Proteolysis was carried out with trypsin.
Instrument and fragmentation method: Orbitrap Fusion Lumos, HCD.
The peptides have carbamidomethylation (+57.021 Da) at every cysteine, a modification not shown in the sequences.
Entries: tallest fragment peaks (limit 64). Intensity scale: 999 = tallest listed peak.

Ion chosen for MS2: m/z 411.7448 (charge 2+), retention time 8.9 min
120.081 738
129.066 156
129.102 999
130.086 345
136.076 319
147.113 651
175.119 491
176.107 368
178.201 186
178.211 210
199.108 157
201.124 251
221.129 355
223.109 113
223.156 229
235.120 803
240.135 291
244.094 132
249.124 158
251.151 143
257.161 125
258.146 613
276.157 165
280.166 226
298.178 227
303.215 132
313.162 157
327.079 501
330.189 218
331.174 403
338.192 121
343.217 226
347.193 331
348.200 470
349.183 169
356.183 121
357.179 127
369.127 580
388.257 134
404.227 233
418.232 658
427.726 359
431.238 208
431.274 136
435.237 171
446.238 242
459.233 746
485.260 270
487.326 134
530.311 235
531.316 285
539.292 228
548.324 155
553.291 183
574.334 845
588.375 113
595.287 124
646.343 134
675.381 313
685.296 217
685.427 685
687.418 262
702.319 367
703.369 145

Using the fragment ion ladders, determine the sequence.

The precursor at m/z 411.7448 with charge 2+ has a neutral mass of 821.475 Da.

The y series is read from the C-terminus and starts from water plus a proton (19.018):
y1 147.113: +128.095 = K
y3 388.257: +241.144 = tentatively L/I + Q, order unknown
y4 487.326: +99.069 = V
y5 588.375: +101.049 = T
y6 685.427: +97.052 = P
End of the y ladder to MH+: 137.06 = H

b series, N-terminal end first, starting from the mass of a proton (1.007):
b2 235.120: +234.113 = tentatively A + Y, or F + S, or H + P, order unknown
b4 435.237: +200.117 = tentatively L/I + S, or T + V, order unknown
b5 548.324: +113.087 = L/I
Interval from the last b ion to the full peptide (MH+ less H2O): 256.15 = tentatively K + Q, order unknown

b 548.324 plus y 147.113 differs from the neutral mass plus two protons by 128.05 = Q

With a calculated mass of 821.476 Da, HPTVLQK is the matched peptide. Telling L from I takes more than these masses.

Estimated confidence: secure, 99%
Peak annotations:
129.102 y1-H2O
130.086 y1-NH3
147.113 y1
235.120 b2
257.161 y2-H2O
258.146 y2-NH3
280.166 int. PTV-H2O
298.178 int. PTV
343.217 y6^2+
388.257 y3
435.237 b4
487.326 y4
530.311 b5-H2O
548.324 b5
588.375 y5
685.427 y6
Another precursor seems to contribute: RSSQAGDIAAEK [z=3] - y2 276.157, b3 331.174, y3 347.193, y4 418.232, b4 459.233, y5 531.316, y6 646.343, b7 702.319, y7 703.369